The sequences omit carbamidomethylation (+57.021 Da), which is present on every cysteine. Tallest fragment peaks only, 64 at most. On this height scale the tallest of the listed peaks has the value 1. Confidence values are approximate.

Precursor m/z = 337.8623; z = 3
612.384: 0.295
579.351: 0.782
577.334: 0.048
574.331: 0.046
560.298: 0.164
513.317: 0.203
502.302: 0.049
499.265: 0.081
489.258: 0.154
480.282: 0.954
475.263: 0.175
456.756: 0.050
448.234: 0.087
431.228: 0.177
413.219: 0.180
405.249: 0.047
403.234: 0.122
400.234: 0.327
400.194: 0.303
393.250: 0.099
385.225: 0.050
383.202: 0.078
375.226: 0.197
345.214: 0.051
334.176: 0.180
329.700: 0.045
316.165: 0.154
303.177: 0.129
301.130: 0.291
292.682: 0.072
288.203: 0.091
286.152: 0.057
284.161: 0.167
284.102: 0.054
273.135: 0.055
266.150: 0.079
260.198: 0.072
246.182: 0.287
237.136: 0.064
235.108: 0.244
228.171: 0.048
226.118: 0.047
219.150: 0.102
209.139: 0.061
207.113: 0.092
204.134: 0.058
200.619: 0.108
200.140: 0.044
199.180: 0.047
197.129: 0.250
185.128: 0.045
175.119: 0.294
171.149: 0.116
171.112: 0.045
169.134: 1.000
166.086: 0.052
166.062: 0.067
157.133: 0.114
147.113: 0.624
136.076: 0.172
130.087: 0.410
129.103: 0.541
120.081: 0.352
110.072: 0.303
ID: VYHVLPQR
Confidence in the match: confident
Alternatives: none close
Mass error: -1.1 ppm; Matched intensity: 22%; Cleavages seen: 7 of 7; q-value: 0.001; From protein: Protein odr-4 homolog (ODR4, Q5ZKH8); Taxon: Gallus gallus; Precursor neutral mass: 1010.565 Da; Order taken from the database: none
Fragment assignments:
175.119,y1
303.177,y2
400.234,y3
200.619,y3^2
513.317,y4
612.384,y5
375.226,y6^2
456.756,y7^2
400.194,b3
499.265,b4
286.152,y2-17
383.202,y3-17
110.072,imm. H
136.076,imm. Y

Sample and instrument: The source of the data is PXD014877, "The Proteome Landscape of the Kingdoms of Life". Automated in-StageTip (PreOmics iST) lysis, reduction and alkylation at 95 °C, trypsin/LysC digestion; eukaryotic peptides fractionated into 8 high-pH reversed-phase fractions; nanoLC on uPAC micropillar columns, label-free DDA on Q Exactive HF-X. Sample details: organism: Gallus gallus; fraction: high-pH fraction 7. The digesting enzyme was trypsin. Peptides were fragmented with HCD.